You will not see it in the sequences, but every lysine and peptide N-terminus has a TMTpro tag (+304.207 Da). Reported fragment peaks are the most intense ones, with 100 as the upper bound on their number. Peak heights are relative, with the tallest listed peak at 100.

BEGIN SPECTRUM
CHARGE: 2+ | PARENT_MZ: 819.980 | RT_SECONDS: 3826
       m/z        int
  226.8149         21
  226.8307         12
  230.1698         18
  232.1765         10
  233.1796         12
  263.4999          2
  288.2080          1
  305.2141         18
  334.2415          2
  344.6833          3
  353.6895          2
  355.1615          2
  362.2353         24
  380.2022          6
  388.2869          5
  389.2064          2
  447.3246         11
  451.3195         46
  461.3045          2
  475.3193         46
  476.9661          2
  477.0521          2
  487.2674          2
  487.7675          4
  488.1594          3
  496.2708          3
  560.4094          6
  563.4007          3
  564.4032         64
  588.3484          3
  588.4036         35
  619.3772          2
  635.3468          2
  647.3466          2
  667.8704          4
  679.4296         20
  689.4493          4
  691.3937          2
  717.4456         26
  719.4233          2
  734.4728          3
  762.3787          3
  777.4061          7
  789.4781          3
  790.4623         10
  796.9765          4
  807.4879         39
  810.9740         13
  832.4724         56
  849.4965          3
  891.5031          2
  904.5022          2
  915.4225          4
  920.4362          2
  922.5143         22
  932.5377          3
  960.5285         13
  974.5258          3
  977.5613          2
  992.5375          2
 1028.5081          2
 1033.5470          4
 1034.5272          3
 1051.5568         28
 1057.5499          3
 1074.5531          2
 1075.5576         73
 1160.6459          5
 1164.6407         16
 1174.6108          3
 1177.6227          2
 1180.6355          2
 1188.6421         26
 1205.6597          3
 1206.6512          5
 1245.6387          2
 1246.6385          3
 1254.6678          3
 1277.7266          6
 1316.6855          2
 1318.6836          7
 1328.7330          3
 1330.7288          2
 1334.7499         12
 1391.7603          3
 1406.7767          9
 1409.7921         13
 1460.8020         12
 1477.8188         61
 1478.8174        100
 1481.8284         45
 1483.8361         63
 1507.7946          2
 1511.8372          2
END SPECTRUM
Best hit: GLIEDQDLK
P(correct): 99%
Modified residues: only the fixed ones
Formula: C60[13C]14H125N13[15N]4O23
Theoretical neutral mass: 1637.9485 Da
Matched intensity: 54%
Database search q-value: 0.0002
Assigned peaks: 305.2141 tag ion | 334.2415 a1 | 362.2353 b1 | 447.3246 a2 | 451.3195 y1 | 475.3193 b2 | 488.1594 EDQD internal | 560.4094 a3 | 564.4032 y2 | 588.4036 b3 | 679.4296 y3 | 689.4493 a4 | 717.4456 b4 | 789.4781 y4-18 | 790.4623 y4-17 | 807.4879 y4 | 810.9740 precursor-18(2+) | 832.4724 b5 | 904.5022 y5-18 | 922.5143 y5 | 932.5377 a6 | 960.5285 b6 | 1033.5470 y6-18 | 1034.5272 y6-17 | 1051.5568 y6 | 1057.5499 b7-18 | 1075.5576 b7 | 1160.6459 a8 | 1164.6407 y7 | 1188.6421 b8 | 1277.7266 y8

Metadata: Species: Bdellovibrio bacteriovorus HD100. Enzyme used for proteolysis: trypsin. Spectra were acquired on Orbitrap Fusion Lumos.